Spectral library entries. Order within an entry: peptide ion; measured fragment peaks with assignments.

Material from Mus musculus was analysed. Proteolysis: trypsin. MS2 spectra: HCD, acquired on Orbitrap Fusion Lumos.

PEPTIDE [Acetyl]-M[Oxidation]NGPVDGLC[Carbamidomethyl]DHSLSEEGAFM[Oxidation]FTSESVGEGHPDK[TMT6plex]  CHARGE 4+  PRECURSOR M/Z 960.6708
120.081 [0.12] <immonium F>
132.049 [0.02]
136.075 [0.02]
139.305 [0.02]
151.142 [0.02]
164.694 [0.02]
167.092 [0.03] <internal GH-CO>
169.133 [0.09]
169.715 [0.02]
171.565 [0.02]
178.200 [0.50]
178.207 [0.18]
187.071 [0.03] <internal EG>
190.048 [0.02]
190.053 [0.30] <b1>
195.087 [0.03] <internal GH>
199.071 [0.02] <internal SE-H2O>
203.118 [0.03]
211.059 [0.02]
213.087 [0.02] <internal PD>
214.086 [0.07]
217.082 [0.02] <internal SE>
224.103 [0.03]
225.098 [0.02] <internal HS>
230.170 [0.06] <cleaved tag>
231.112 [0.04]
233.817 [0.02]
265.000 [0.02]
267.116 [0.03] <internal FM[Oxidation]-CO>
295.111 [0.06] <internal FM[Oxidation]>
304.097 [0.03] <b2>
312.154 [0.04] <internal PVD>
323.171 [0.06]
339.698 [0.02]
341.181 [0.04]
361.117 [0.08] <b3>
369.176 [0.04] <internal GPVD>
376.275 [0.27] <y1>
381.152 [0.03] <internal GEGH>
385.133 [0.02]
408.766 [0.02]
413.148 [0.04]
456.241 [0.03] <y6 2+>
480.221 [0.03]
484.201 [0.02]
484.754 [0.04] <y7 2+>
491.302 [0.06] <y2>
512.214 [0.04]
530.226 [0.04]
534.287 [0.03] <y8 2+>
539.257 [0.02]
539.384 [0.03]
540.211 [0.03] <b5-NH3>
567.251 [0.02]
577.804 [0.10] <y9 2+>
588.355 [1.00] <y3>
670.263 [0.05]
685.839 [0.05] <y11 2+>
686.342 [0.06] <y11 2+ M+1>
695.374 [0.03]
698.257 [0.04]
700.580 [0.03]
725.414 [0.05] <y4>
727.359 [0.03] <y12-H2O 2+>
736.365 [0.14] <y12 2+>
745.900 [0.03]
748.820 [0.03]
782.435 [0.17] <y5>
785.286 [0.03]
797.326 [0.02]
809.899 [0.10] <y13 2+>
831.727 [0.03]
832.503 [0.04]
851.419 [0.04] <y14-CH4SO 2+>
856.378 [0.03]
870.370 [0.03]
883.415 [0.03] <y14 2+>
884.632 [0.04]
898.371 [0.03]
911.480 [0.04] <y6>
916.701 [0.03]
921.820 [0.02]
922.438 [0.04]
924.949 [0.05]
968.500 [0.31] <y7>
985.400 [0.03]
1016.597 [0.03]
1031.442 [0.03]
1062.477 [0.03]
1067.568 [0.07] <y8>
1114.443 [0.04]
1128.462 [0.04]
1154.599 [0.12] <y9>
1243.481 [0.04]
1256.524 [0.04]
1284.651 [0.04]
1300.509 [0.04]
1370.673 [0.09] <y11>
1471.715 [0.05] <y12>
1740.712 [0.03]
Est. probability: 99%

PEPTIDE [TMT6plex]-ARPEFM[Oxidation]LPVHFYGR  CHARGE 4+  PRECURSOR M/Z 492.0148
120.081 [0.16] <immonium F>
136.076 [0.07] <immonium Y>
158.092 [0.06] <y1-NH3>
166.061 [0.02]
169.133 [0.08]
172.108 [0.02]
175.119 [0.11] <y1>
178.199 [0.02]
178.205 [0.03]
199.108 [0.01] <internal PE-CO>
212.118 [0.01]
215.114 [0.07] <y2-NH3>
227.103 [0.02] <internal PE>
229.158 [0.02] <b2 2+>
230.170 [0.03] <cleaved tag>
232.140 [0.08] <y2>
237.134 [0.02] <internal VH>
257.140 [0.09] <internal HF-CO>
277.155 [0.03]
283.144 [0.11] <internal FY-CO>
285.135 [0.11] <internal HF>
299.205 [0.03]
301.207 [0.01] <b1>
311.139 [0.04] <internal FY>
318.234 [0.02]
328.208 [0.05]
333.538 [0.02]
334.188 [0.02] <internal PVH>
340.169 [0.25] <y5 2+>
342.206 [0.16] <b4 2+>
376.276 [0.02]
378.178 [0.06] <y3-NH3>
384.203 [0.01] <internal VHF>
395.204 [0.36] <y3>
401.743 [0.41]
412.287 [0.01]
415.287 [0.02]
415.740 [0.31] <b5 2+>
416.709 [0.01]
430.188 [0.03]
437.223 [0.02]
438.230 [0.04] <y7 2+>
440.282 [0.11] <b2-NH3>
443.261 [0.22]
448.198 [0.01] <internal HFY>
456.764 [0.01]
457.259 [0.36]
457.309 [0.02] <b2>
465.236 [0.07]
465.772 [0.02]
476.015 [0.03] <prec-CH4SO 4+>
476.267 [0.02] <prec-CH4SO 4+ M+1>
476.308 [0.03]
489.258 [0.47] <b6 2+>
499.804 [0.37]
507.235 [0.03]
513.801 [0.56]
524.291 [0.02] <b11 3+>
525.246 [0.06] <y4-NH3>
526.797 [0.02]
529.273 [0.05]
531.803 [0.31]
538.289 [0.02]
540.333 [0.08]
542.273 [1.00] <y4>
545.800 [0.22] <b7 2+>
548.330 [0.03]
561.833 [0.02]
562.327 [0.38]
572.332 [0.02]
594.327 [0.14] <b8 2+>
597.864 [0.12]
611.861 [0.20]
629.863 [0.09]
643.861 [0.12] <b9 2+>
662.305 [0.04] <y5-NH3>
666.379 [0.07] <b4-NH3>
679.331 [0.52] <y5>
683.404 [0.03] <b4>
733.445 [0.03]
734.448 [0.04]
778.400 [0.13] <y6>
802.478 [0.01] <a5>
813.446 [0.03] <b5-NH3>
830.473 [0.05] <b5>
847.499 [0.05]
875.453 [0.14] <y7>
885.515 [0.04]
896.484 [0.02]
913.510 [0.11] <b6-CH4SO>
960.482 [0.01] <b6-NH3>
977.508 [0.06] <b6>
998.599 [0.12]
1009.567 [0.02]
1026.594 [0.20] <b7-CH4SO>
1040.603 [0.01]
1062.597 [0.05] <a7>
1090.592 [0.06] <b7>
1194.718 [0.02]
1222.715 [0.02] <b9-CH4SO>
Est. probability: 99%

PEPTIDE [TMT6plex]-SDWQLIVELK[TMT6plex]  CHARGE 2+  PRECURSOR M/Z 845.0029
120.081 [0.38]
136.076 [0.28]
136.079 [0.05]
144.102 [0.06]
159.092 [0.11] <immonium W>
171.113 [0.08]
173.150 [0.07]
175.119 [0.07]
178.199 [0.70]
178.206 [0.41]
181.097 [0.05]
185.092 [0.05]
188.160 [0.08]
197.128 [0.07]
199.108 [0.06]
201.123 [0.05] <internal VE-CO>
213.087 [0.05]
226.118 [0.05]
227.102 [0.05]
227.175 [0.05] <internal LI>
229.118 [0.06] <internal VE>
230.066 [0.12]
230.170 [1.00] <cleaved tag>
241.082 [0.07]
242.150 [0.06] <internal QL>
248.181 [0.10]
251.150 [0.07]
255.134 [0.09]
259.092 [0.06]
285.181 [0.05]
287.087 [0.41]
299.135 [0.07]
301.208 [0.06]
314.135 [0.08]
317.202 [0.14] <b1>
322.188 [0.06]
329.239 [0.13]
361.196 [0.05]
367.229 [0.06]
371.155 [0.04]
372.176 [0.05]
376.276 [0.98] <y1>
400.171 [0.17]
406.748 [0.08]
414.291 [0.07]
427.219 [0.06]
432.229 [0.90] <b2>
447.314 [0.06]
473.329 [0.05]
476.307 [0.24]
489.360 [0.84] <y2>
513.361 [0.06]
539.339 [0.19]
543.255 [0.05] <internal DWQL>
547.383 [0.06]
570.382 [0.08]
574.372 [0.05]
575.375 [0.57]
588.429 [0.09]
590.314 [0.11] <a3>
600.392 [0.11] <y3-H2O>
618.309 [0.24] <b3>
618.402 [0.26] <y3>
635.337 [0.06]
652.425 [0.06]
653.424 [0.07]
677.362 [0.08]
701.514 [0.13]
717.471 [0.54] <y4>
718.371 [0.19] <a4>
720.405 [0.05]
746.367 [0.89] <b4>
748.396 [0.05]
773.477 [0.11]
781.466 [0.07]
830.497 [0.23]
830.555 [0.36] <y5>
831.456 [0.19] <a5>
836.489 [0.06] <prec-NH3 2+>
859.451 [0.90] <b5>
870.503 [0.05]
880.184 [0.05]
943.639 [0.20] <y6>
944.540 [0.10] <a6>
955.508 [0.05] <b6-NH3>
957.452 [0.07]
972.534 [0.59] <b6>
993.555 [0.05]
1012.557 [0.07]
1013.558 [0.09]
1071.603 [0.30] <b7>
1071.698 [0.12] <y7>
1075.628 [0.04]
1200.645 [0.32] <b8>
1257.776 [0.23] <y8>
1313.734 [0.08] <b9>
1462.722 [0.05]
1530.874 [0.08]
1531.868 [0.08]
1533.879 [0.18]
Est. probability: 99%

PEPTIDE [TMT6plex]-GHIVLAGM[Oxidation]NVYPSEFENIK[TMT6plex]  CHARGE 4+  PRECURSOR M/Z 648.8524
120.081 [0.38] <immonium F>
136.076 [0.28] <immonium Y>
157.097 [0.05] <internal PS-CO>
167.081 [0.09] <internal PS-H2O>
178.204 [0.10]
185.092 [0.08] <internal PS>
186.123 [0.04]
200.139 [0.04]
205.064 [0.04] <internal GM[Oxidation]>
217.082 [0.03] <internal SE>
230.170 [0.20] <cleaved tag>
231.113 [0.04]
249.123 [0.07] <internal EF-CO>
255.109 [0.03]
262.086 [0.06] <internal M[Oxidation]N>
269.171 [0.13] <b3 2+>
276.101 [0.03] <internal AGM[Oxidation]>
277.118 [0.07] <internal EF>
294.145 [0.03]
296.124 [0.17] <internal PSE-H2O>
304.708 [0.11]
314.135 [0.14] <internal PSE>
318.705 [0.26] <b4 2+>
319.107 [0.10] <internal GM[Oxidation]N>
358.880 [0.03]
361.250 [0.03]
364.151 [0.03] <internal SEF>
375.247 [0.23] <b5 2+>
376.276 [1.00] <y1>
376.896 [0.07]
389.185 [0.03] <internal LAGM[Oxidation]>
390.144 [0.06] <internal AGM[Oxidation]N>
390.181 [0.03]
396.256 [0.04] <a2>
398.228 [0.03]
410.766 [0.17] <b6 2+>
418.175 [0.03] <internal GM[Oxidation]NV>
424.251 [0.43] <b2>
433.208 [0.05]
439.277 [0.62] <b7 2+>
461.203 [0.05] <internal PSEF>
480.795 [0.05]
489.213 [0.04]
489.360 [0.31] <y2>
499.344 [0.04]
503.228 [0.04]
509.340 [0.10] <a3>
512.794 [0.43] <b8 2+>
537.335 [0.44] <b3>
537.816 [0.08]
547.305 [0.11]
555.818 [0.14]
564.841 [0.03]
569.816 [0.62] <b9 2+>
586.377 [0.09] <y3-NH3>
587.351 [0.09]
590.246 [0.06] <internal PSEFE>
596.838 [0.06]
602.296 [0.04]
603.403 [0.54] <y3>
605.353 [0.17]
608.408 [0.06] <a4>
614.371 [0.05]
619.350 [0.38] <b10 2+>
630.341 [0.06]
631.344 [0.07]
636.403 [0.64] <b4>
678.368 [0.04]
700.882 [0.05] <b11 2+>
704.288 [0.04] <internal PSEFEN>
714.434 [0.06] <y4-H2O>
715.419 [0.08] <y4-NH3>
721.492 [0.05] <a5>
732.445 [0.27] <y4>
743.413 [0.05]
749.487 [0.51] <b5>
820.524 [0.42] <b6>
862.487 [0.05] <y5-NH3>
877.545 [0.21] <b7>
879.513 [0.17] <y5>
906.469 [0.06]
907.472 [0.07]
960.582 [0.04] <b8-CH4SO>
990.544 [0.03] <y6-H2O>
991.531 [0.05] <y6-NH3>
1008.555 [0.05] <y6>
1024.580 [0.08] <b8>
1070.535 [0.04]
1074.625 [0.06] <b9-CH4SO>
1078.563 [0.04] <y7-NH3>
1095.588 [0.08] <y7>
1138.623 [0.09] <b9>
1173.692 [0.05] <b10-CH4SO>
1174.627 [0.04] <y8-H2O>
1175.614 [0.10] <y8-NH3>
1192.640 [0.28] <y8>
1237.690 [0.09] <b10>
1336.754 [0.03] <b11-CH4SO>
1355.704 [0.04] <y9>
1400.753 [0.09] <b11>
Est. probability: 99%